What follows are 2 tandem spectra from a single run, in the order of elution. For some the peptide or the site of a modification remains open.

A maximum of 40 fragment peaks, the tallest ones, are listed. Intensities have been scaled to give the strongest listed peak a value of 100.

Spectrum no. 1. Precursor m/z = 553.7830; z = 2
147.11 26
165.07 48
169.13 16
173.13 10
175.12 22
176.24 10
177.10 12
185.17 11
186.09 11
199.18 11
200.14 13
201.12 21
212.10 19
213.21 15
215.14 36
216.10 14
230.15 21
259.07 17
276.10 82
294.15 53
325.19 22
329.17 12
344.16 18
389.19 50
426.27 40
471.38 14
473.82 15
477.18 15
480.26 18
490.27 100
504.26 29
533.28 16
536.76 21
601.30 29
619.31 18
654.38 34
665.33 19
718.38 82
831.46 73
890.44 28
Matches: no peptide assigned
Measured neutral mass: 1105.551 Da

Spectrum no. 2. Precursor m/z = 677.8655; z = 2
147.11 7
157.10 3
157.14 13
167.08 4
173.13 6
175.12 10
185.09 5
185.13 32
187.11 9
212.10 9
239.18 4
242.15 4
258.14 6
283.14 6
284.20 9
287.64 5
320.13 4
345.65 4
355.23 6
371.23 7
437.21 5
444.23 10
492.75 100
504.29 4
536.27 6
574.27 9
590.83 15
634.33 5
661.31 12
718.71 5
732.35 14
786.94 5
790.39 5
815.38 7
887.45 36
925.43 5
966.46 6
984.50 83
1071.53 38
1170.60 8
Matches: unknown
Measured neutral mass: 1353.716 Da

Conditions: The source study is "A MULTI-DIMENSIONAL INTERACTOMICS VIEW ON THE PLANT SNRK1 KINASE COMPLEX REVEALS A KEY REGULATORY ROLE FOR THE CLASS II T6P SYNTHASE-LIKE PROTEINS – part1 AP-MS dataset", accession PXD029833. The biological source of the sample is Arabidopsis thaliana. The study maps the protein interaction landscape of the plant SnRK1 kinase complex in Arabidopsis. This part holds affinity purification–mass spectrometry runs of GSrhino-tagged SnRK1 subunits and interactors, expressed in cell cultures or seedlings, with some experiments using DSP cross-linking or digitonin. The protease here was trypsin.